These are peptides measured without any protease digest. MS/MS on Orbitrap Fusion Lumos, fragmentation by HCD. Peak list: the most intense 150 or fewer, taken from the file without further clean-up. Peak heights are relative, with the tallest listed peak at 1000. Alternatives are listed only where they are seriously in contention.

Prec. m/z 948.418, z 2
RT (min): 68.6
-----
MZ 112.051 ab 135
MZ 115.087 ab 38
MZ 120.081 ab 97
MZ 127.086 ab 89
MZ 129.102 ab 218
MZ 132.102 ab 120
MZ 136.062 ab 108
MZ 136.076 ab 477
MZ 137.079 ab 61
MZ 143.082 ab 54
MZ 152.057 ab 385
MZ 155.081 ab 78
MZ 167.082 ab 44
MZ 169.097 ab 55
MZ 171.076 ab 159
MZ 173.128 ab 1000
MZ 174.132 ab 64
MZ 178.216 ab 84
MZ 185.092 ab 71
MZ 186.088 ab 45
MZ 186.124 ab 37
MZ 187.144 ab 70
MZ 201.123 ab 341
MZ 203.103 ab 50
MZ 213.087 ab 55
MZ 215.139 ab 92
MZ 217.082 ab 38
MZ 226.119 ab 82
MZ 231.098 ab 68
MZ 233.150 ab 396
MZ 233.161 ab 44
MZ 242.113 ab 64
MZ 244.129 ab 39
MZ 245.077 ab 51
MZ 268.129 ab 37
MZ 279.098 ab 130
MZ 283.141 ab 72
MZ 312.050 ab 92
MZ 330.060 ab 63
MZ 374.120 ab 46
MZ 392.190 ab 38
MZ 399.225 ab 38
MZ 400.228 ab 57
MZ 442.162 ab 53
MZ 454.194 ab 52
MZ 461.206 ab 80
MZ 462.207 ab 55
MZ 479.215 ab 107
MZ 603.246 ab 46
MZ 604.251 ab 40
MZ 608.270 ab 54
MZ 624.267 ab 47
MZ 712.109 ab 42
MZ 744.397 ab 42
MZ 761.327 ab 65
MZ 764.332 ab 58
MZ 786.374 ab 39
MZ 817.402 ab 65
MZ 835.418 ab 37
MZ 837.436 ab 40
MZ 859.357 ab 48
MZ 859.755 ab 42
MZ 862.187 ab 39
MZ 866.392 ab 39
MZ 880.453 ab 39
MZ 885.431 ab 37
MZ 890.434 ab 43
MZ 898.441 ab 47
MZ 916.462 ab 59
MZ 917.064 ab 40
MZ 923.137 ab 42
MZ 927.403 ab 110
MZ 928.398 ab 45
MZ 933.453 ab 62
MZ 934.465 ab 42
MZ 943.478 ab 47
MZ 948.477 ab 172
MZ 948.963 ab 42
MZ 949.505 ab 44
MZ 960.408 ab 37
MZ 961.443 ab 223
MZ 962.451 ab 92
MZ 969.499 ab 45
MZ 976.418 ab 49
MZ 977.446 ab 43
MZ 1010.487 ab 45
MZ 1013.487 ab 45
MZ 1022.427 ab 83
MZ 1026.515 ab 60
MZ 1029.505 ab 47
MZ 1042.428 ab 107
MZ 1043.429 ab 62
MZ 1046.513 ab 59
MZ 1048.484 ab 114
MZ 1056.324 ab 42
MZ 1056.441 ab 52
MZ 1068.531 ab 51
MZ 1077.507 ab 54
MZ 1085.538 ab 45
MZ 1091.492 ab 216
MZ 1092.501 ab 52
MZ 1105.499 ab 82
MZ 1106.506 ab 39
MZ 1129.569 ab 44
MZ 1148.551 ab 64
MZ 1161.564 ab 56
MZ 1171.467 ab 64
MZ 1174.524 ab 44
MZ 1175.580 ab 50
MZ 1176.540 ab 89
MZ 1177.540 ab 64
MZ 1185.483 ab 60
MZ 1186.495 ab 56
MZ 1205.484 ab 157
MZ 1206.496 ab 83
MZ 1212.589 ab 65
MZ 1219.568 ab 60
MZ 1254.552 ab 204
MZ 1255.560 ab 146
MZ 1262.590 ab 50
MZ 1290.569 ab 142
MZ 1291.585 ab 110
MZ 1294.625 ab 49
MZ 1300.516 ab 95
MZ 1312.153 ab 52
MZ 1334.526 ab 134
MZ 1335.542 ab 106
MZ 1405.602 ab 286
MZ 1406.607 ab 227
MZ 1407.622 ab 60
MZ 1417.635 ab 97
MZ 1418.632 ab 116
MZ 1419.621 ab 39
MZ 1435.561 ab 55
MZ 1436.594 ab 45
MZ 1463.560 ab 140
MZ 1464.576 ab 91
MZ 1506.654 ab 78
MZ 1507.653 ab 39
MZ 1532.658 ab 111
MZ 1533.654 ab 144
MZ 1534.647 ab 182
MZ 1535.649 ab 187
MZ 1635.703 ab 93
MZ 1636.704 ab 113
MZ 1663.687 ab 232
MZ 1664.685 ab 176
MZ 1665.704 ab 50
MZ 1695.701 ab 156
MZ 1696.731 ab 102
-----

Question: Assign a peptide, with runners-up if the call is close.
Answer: SIYDYYRSGANDEETL, confident, 99%

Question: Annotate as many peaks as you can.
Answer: 132.102: y1; 233.150: y2; 1091.492: y10; 1254.552: y11; 1417.635: y12; 1532.658: y13; 1695.701: y14; 201.123: b2; 479.215: b4; 961.443: b7; 1048.484: b8; 1105.499: b9; 1176.540: b10; 1290.569: b11; 1405.602: b12; 1534.647: b13; 1663.687: b14; 215.139: y2-H2O; 461.206: b4-H2O; 624.267: b5-H2O; 173.128: a2; 1077.507: a9; 1506.654: a13; 1635.703: a14; 186.088: AN internal; 203.103: ET-CO internal; 213.087: ET-H2O internal; 217.082: DE-CO internal; 231.098: ET internal; 245.077: DE internal; 279.098: YD internal; 374.120: DEE internal; 442.162: YDY internal; 136.076: imm. Y; 137.079: imm. Y M+1; 174.132: a2 M+1; 962.451: b7 M+1; 1092.501: y10 M+1; 1106.506: b9 M+1; 1177.540: b10 M+1; 1255.560: y11 M+1; 1406.607: b12 M+1; 1407.622: b12 M+2; 1418.632: y12 M+1; 1507.653: a13 M+1; 1533.654: y13 M+1; 1535.649: b13 M+1; 1636.704: a14 M+1; 1664.685: b14 M+1

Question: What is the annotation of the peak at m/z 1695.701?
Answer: The signal at m/z 1695.701 corresponds to y14, namely the last 14 residues (YDYYRSGANDEETL), charge 1+.

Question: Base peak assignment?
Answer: You are looking at a2 at m/z 173.128, which corresponds to the first 2 residues (SI), charge 1+, minus CO.

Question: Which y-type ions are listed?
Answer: y1, y2, y10, y11, y12, y13 and y14.